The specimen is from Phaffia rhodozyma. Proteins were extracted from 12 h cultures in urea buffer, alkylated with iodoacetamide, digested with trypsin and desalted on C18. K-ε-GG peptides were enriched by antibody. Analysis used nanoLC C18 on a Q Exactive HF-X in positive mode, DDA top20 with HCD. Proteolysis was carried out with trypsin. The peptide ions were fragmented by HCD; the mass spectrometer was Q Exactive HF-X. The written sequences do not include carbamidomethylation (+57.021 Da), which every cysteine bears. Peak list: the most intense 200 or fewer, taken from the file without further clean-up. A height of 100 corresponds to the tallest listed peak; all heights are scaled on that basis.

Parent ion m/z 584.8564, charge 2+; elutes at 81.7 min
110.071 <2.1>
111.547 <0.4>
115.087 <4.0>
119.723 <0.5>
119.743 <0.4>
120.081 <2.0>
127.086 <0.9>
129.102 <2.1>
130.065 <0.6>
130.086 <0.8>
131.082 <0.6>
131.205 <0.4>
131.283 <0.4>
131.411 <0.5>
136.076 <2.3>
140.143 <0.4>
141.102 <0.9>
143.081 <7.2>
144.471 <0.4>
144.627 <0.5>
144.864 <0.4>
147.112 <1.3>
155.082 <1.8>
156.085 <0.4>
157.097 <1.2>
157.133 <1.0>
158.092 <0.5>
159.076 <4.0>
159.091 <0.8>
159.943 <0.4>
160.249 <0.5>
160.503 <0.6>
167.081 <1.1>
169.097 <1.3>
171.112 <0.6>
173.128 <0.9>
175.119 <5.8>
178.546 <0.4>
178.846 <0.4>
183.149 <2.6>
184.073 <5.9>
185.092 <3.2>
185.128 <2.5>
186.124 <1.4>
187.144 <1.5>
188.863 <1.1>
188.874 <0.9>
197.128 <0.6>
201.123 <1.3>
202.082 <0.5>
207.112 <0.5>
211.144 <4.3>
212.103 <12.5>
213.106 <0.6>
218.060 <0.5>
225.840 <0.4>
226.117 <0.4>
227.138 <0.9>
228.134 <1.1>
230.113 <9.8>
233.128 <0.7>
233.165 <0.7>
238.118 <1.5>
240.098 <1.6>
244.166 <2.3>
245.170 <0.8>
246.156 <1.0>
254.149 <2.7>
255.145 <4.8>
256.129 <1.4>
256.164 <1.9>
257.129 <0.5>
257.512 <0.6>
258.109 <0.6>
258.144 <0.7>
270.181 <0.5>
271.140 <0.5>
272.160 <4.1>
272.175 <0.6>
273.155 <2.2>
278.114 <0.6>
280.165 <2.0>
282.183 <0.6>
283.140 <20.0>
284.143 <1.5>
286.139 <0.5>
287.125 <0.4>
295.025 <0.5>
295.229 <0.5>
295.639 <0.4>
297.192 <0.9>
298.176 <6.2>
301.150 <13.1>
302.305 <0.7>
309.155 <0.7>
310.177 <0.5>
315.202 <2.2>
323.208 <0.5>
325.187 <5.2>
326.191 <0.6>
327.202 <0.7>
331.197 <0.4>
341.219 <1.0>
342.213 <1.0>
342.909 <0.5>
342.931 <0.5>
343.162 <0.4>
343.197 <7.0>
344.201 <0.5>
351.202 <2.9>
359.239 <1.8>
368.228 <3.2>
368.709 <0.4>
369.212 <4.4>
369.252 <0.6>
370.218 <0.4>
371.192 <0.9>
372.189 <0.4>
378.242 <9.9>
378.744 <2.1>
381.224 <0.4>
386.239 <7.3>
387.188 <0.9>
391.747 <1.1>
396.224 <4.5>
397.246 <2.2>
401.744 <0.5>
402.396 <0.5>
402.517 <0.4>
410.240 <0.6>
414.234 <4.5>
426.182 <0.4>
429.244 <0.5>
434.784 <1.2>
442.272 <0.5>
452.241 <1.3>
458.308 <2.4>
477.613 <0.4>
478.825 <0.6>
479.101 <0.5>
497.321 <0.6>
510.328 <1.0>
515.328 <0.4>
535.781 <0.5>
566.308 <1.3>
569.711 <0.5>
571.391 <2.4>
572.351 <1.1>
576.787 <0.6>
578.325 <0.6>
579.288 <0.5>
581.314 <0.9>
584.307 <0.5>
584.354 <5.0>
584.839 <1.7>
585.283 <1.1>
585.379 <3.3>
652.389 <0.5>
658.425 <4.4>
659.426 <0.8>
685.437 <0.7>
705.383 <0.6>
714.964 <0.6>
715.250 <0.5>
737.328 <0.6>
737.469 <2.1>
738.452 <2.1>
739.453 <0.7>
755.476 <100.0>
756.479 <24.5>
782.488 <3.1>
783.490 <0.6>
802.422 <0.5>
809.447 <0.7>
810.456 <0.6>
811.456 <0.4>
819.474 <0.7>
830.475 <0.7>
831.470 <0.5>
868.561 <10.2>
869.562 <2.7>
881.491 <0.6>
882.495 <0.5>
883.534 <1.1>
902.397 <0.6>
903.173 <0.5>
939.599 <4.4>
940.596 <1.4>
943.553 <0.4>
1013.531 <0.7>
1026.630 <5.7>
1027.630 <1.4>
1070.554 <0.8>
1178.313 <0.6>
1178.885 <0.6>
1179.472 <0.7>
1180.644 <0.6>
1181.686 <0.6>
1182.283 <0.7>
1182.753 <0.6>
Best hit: AASALPSLVLAR (prob. 99%)
Chemical formula: C52H93N15O15
Calculated mass: 1167.6976 Da
Matched intensity: 71%
Cleavages seen: 10 of 11
From protein: 60s ribosomal protein l4 l1 l2 (A0A0F7SLF2)
Taxon: Phaffia rhodozyma
Precursor neutral mass: 1167.698 Da
Cleavage: one end was not made by the enzyme
Order not shown by the fragments: none
Assignments:
755.476: y7
756.479: y7+i
283.140: b4-18
301.150: b4
212.103: b3-18
868.561: y8
378.242: y7^2
230.113: b3
386.239: a5
143.081: b2
343.197: internal ASAL
298.176: internal LPS
175.119: y1
1026.630: y10
414.234: b5
396.224: b5-18
939.599: y9
658.425: y6
369.212: internal SALP
211.144: internal LP
272.160: internal SAL
115.087: a2
159.076: internal AS
185.092: internal PS
869.562: y8+i
254.149: internal SAL-18
183.149: internal LP-28
185.128: internal AL
571.391: y5
458.308: y4
273.155: a4
397.246: internal PSLV
378.744: y7^2+i
737.469: y7-18
738.452: y7-17
280.165: internal LPS-18
359.239: y3
284.143: b4-18+i
1027.630: y10+i
940.596: y9+i
201.123: internal SL
157.097: internal PS-28
434.784: y8^2
167.081: internal PS-18
342.213: y3-17
510.328: internal PSLVL
157.133: internal AL-28
246.156: y2
173.128: internal SL-28
659.426: y6+i
739.453: y7-17+i
282.183: internal ALP
131.082: internal AS-28
213.106: b3-18+i
344.201: internal ASAL+i
158.092: y1-17
370.218: internal SALP+i